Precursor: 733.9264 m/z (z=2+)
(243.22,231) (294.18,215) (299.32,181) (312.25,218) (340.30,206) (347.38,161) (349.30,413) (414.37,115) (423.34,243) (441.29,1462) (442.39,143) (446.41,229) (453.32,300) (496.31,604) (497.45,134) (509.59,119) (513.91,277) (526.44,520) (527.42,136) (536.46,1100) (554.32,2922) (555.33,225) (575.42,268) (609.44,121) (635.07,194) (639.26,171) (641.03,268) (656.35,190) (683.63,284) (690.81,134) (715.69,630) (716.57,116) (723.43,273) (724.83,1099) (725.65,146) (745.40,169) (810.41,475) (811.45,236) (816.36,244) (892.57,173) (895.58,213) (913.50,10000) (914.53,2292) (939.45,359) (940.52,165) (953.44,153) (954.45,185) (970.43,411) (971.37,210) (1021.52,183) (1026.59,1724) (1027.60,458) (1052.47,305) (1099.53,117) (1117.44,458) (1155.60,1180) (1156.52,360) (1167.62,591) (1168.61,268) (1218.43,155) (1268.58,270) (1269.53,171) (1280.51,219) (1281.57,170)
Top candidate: TPIEIPAGIEVSLK (99%)
Formula: C67H115N15O21 | Monoisotopic mass: 1465.8392 Da | Share of listed intensity explained: 73% | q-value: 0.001
Fragment matches:
mz,ion
446.41,y4
575.42,y5
816.36,y8
913.50,y9
1026.59,y10
513.91,y10++
1155.60,y11
1268.58,y12
312.25,b3
441.29,b4
554.32,b5
1021.52,b10
243.22,y2-NH3
895.58,y9-H2O
294.18,b3-H2O
423.34,b4-H2O
536.46,b5-H2O
526.44,a5
724.83,p-H2O++
442.39,b4 iso1
555.33,b5 iso1
914.53,y9 iso1
1027.60,y10 iso1
1156.52,y11 iso1
1269.53,y12 iso1

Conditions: Species in the dataset: Bathymodiolus thermophilus and Bathymodiolus azoricus. Recorded for this sample: material: gill tissue. Digested with trypsin. Low-resolution MS/MS; allow 0.5 m/z on fragment masses.